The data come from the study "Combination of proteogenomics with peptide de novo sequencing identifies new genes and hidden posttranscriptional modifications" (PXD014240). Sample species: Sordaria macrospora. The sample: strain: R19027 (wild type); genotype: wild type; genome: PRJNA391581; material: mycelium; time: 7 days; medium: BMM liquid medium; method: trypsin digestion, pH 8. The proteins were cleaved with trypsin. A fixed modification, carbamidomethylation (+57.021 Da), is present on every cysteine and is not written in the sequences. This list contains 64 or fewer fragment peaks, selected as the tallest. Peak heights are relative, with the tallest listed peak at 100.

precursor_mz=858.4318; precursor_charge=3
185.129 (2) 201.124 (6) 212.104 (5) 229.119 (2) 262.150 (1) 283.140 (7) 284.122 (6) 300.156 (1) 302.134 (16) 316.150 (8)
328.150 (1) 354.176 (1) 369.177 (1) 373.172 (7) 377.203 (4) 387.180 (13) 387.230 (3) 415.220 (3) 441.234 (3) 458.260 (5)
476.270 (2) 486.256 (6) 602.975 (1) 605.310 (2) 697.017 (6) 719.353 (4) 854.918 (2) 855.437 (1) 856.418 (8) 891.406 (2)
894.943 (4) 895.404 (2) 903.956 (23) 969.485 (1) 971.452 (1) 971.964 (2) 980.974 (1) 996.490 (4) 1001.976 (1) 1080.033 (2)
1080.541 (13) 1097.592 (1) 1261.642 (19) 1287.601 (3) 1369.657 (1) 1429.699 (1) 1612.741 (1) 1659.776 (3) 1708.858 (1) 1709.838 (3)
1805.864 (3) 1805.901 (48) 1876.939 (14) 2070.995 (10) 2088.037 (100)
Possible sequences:
- VSDIAPNAPPQEQEKLHNEVTEK 99%
Elemental formula: C110H177N31O40 | Calculated monoisotopic mass: 2572.2769 Da | Explained intensity: 69% | Backbone bonds with an ion: 13 of 22 | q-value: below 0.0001 | Protein: non-specific serine/threonine protein kinase (SMACR_03134, A0A8S9A0L4) | Location: 355-377 | Measured neutral mass: 2572.274 Da | Order taken from the database: V1-D3, P6-N7, P10-E14, T21-K23
Ions assigned: 185.13 (int IA), 201.12 (int VT), 212.10 (int PN), 229.12 (int DI), 283.14 (int APN), 284.12 (b3-H2O), 300.16 (int DIA), 302.13 (b3), 316.15 (int SDI), 354.18 (int APNA), 377.20 (y3), 415.22 (b4), 458.26 (y4-H2O), 476.27 (y4), 486.26 (b5), 605.31 (y5), 719.35 (y6), 854.92 (y14++), 856.42 (y7), 894.94 (y15-NH3++), 969.49 (y8), 1080.03 (y19++), 1097.59 (y9), 1708.86 (y14), 1805.90 (y15), 1876.94 (y16), 2071.00 (y18-NH3), 2088.04 (y18)